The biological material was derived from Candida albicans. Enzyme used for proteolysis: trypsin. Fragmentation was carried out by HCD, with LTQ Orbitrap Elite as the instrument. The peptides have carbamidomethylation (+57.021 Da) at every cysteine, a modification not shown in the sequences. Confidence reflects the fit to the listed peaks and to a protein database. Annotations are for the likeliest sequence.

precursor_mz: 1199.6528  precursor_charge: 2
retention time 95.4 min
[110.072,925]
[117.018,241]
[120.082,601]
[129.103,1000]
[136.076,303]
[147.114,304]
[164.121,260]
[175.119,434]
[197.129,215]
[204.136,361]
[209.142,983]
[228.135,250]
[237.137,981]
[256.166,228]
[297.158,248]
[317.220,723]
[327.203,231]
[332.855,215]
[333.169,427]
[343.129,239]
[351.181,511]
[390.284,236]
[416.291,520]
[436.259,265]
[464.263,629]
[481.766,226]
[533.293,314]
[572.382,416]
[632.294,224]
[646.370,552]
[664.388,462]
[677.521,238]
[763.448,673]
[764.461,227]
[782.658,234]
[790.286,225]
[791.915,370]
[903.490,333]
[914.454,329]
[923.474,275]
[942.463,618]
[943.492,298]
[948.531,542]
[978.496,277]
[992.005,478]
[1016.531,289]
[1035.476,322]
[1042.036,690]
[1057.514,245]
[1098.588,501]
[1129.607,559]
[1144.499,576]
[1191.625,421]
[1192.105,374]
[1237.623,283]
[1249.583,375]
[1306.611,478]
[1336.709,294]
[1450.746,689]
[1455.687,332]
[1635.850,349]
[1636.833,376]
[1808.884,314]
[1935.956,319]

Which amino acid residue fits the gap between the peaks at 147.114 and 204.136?
With a residue mass of 57.021, glycine (G) matches the gap of 57.022.

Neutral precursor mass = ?
Mass (neutral) 2397.291 Da, computed as (m/z − 1.00728) × 2.

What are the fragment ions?
Imm-H 110.072 | y1-H2O 129.103 | y1 147.114 | y2 204.136 | a2 209.142 | internal-NL 228.135 | b2 237.137 | internal-GVV 256.166 | y3 317.220 | internal-VNL 327.203 | b3-H2O 333.169 | b3 351.181 | y4 416.291 | b4 464.263 | b5-H2O 533.293 | y6 572.382 | b6-H2O 646.370 | b6 664.388 | b7 763.448 | b15(2+) 791.915 | b18(2+) 942.463 | b9 948.531 | b19(2+) 992.005 | y10 1016.531 | y11 1129.607 | y14 1450.746 | y16 1635.850 | b17-H2O 1808.884

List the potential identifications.
HVNLSIVANPSHLEAEDGVVLGK (0.90)